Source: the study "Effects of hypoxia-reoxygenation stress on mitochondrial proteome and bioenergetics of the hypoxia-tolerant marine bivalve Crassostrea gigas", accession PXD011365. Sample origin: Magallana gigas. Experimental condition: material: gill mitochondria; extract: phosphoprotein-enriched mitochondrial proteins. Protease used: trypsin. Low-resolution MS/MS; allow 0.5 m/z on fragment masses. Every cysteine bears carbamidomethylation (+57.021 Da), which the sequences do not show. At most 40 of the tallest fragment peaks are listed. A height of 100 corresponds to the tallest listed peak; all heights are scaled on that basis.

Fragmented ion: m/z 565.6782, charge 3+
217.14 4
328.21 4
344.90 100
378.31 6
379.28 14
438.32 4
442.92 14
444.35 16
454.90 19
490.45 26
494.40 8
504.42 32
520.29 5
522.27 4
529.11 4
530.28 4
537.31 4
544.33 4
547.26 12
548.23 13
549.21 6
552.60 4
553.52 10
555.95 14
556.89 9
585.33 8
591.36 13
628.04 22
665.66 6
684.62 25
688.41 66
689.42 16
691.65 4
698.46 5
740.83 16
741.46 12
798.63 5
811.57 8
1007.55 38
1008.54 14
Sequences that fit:
* VDILEKLPVPFGLVR (confident)
Theoretical neutral mass: 1694.0131 Da; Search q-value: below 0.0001; Order not fixed by the main ion series: E5-K6, G12-R15
Labelled peaks: b3+ at 328.21, y6++ at 344.90, y8++ at 442.92, y4+ at 444.35, b8++ at 454.90, y13+++ at 494.40, b9++ at 504.42, y5+ at 591.36, y11++ at 628.04, y12++ at 684.62, y6+ at 688.41, y6+ 13C at 689.42, b6+ at 698.46, y13++ at 740.83, y14++ at 798.63, b7+ at 811.57, b9+ at 1007.55, b9+ 13C at 1008.54